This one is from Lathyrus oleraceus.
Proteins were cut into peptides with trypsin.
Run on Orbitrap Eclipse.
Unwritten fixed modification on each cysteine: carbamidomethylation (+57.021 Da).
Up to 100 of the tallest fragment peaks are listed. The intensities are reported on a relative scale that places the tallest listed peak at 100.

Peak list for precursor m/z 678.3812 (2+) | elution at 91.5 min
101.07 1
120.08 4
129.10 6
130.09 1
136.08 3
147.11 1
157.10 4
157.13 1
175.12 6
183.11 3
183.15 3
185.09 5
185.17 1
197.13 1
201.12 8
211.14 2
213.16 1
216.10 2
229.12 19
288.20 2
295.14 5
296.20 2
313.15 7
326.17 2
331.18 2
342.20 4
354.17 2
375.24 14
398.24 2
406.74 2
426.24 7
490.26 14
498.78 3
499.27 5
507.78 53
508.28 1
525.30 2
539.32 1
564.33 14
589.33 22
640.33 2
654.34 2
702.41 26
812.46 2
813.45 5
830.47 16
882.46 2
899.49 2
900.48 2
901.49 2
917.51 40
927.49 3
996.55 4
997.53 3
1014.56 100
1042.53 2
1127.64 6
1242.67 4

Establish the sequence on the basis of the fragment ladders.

Precursor at m/z 678.3812 and 2+, hence neutral mass 1354.748 Da.

y ions: C-terminus first, starting mass water plus a proton (19.018):
y1 175.12: +156.10 = R
y2 288.20: +113.08 = L/I
y3 375.24: +87.04 = S
y4 490.26: +115.02 = D
y5 589.33: +99.07 = V
y6 702.41: +113.08 = L/I
y7 830.47: +128.06 = Q
y8 917.51: +87.04 = S
y9 1014.56: +97.05 = P
y10 1127.64: +113.08 = L/I
y11 1242.67: +115.03 = D
From the last y ion up to MH+: 113.09 = L/I

b ladder (N-terminus first), start = proton (1.007):
b2 229.12: +228.11 = a gap that fits D + L/I, or E + V, or M + P (order open)
b3 342.20: +113.08 = L/I
b ion 654.34: +312.14 = a gap (residues unknown)

The peptide in the match is LDLPSQLVDSLR, at 1354.746 Da by calculation. The masses do not tell L from I, so that choice is not read from the ladders.

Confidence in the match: near certain
Fragment assignments:
imm(Q): 101.07
int(PS-CO): 157.10
y1: 175.12
int(LP-CO): 183.15
int(PS): 185.09
int(LV-CO): 185.17
a2: 201.12
int(LP): 211.14
int(LV): 213.16
int(SQ): 216.10
b2: 229.12
y2: 288.20
int(PSQ-H2O): 295.14
int(PSQ): 313.15
int(DLP): 326.17
b3: 342.20
y3: 375.24
y7-H2O++: 406.74
int(LPSQ): 426.24
y4: 490.26
y9-H2O++: 498.78
y9-NH3++: 499.27
y9++: 507.78
b5-H2O: 508.28
int(PSQLV): 525.30
y10++: 564.33
y5: 589.33
int(PSQLVD): 640.33
b6: 654.34
y6: 702.41
y7-H2O: 812.46
y7-NH3: 813.45
y7: 830.47
y8-H2O: 899.49
y8-NH3: 900.48
y8: 917.51
y9-H2O: 996.55
y9-NH3: 997.53
y9: 1014.56
y10: 1127.64
y11: 1242.67